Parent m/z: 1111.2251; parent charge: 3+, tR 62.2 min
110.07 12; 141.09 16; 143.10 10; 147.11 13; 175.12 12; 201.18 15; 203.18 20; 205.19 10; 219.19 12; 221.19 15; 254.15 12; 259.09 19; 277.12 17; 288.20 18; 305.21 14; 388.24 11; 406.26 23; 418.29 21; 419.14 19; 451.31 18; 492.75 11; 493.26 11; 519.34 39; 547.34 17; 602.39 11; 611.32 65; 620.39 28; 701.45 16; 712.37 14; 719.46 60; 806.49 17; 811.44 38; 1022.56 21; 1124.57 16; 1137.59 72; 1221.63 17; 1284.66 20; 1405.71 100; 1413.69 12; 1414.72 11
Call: [iTRAQ8plex]-TITVSTDDFEEAVTIPSPPTDVHASEIR
Est. probability: 99%
Precursor error: -7.2 ppm
Matched intensity: 75%
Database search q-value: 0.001
Stretches of unproven order: T6-D7, E11-I15, P16-S17, P19-D21, H23-A24, S25-E26
Annotation: 175.12 -> y1 | 288.20 -> y2 | 712.37 -> y6 | 811.44 -> y7 | 1124.57 -> y10 | 1221.63 -> y11 | 611.32 -> y11(2+) | 1405.71 -> y13 | 406.26 -> b1 | 519.34 -> b2 | 620.39 -> b3 | 719.46 -> b4 | 806.49 -> b5 | 1022.56 -> b7 | 1137.59 -> b8 | 1284.66 -> b9 | 1413.69 -> b10 | 1414.72 -> b24(2+) | 602.39 -> b3-18 | 701.45 -> b4-18 | 259.09 -> int EE | 277.12 -> int FE | 419.14 -> int STDD | 110.07 -> imm H

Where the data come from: Derived from Sus scrofa domesticus. Experimental condition: run type: fraction series; strain: Duroc x Landrace x Large White crossbred; material: longissimus dorsi skeletal muscle; multiplexed diets: control (1.31% lysine), lysine deficiency (0.83% lysine), lysine rescue, pooled reference; fraction: 12. Proteins were subjected to digestion with trypsin. Tandem mass spectra were obtained on Orbitrap Fusion by means of HCD fragmentation.